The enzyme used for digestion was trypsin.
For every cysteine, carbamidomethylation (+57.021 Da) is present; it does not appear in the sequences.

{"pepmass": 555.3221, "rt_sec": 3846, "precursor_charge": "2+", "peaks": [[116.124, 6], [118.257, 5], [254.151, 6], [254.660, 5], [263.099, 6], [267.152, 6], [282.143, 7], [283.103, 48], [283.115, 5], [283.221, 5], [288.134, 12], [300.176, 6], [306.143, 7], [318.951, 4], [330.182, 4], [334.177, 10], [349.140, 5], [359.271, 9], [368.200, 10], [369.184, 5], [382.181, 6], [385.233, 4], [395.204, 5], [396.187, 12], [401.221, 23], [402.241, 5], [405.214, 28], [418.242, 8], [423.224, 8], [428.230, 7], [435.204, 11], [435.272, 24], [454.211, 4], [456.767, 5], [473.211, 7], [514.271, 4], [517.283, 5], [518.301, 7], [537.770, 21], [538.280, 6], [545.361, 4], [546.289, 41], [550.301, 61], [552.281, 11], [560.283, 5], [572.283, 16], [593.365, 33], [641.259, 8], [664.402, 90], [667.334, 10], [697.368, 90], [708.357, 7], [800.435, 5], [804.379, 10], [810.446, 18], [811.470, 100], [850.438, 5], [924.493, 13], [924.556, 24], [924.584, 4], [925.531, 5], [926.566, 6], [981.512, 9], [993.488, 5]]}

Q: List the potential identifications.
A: ANLFASFVLK 0.99

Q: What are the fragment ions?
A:
282.143: b3-NH3
288.134: internal-FAS-H2O
306.143: internal-FAS
334.177: internal-SFV
405.214: internal-ASFV
428.230: b4-H2O
517.283: b5
593.365: y5
664.402: y6
811.470: y7
850.438: b8
924.556: y8

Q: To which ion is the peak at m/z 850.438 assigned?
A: m/z 850.438 represents b8, namely the first 8 residues (ANLFASFV), charge 1+.

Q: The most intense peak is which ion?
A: m/z 811.470, ion y7, the last 7 residues (FASFVLK), charge 1+.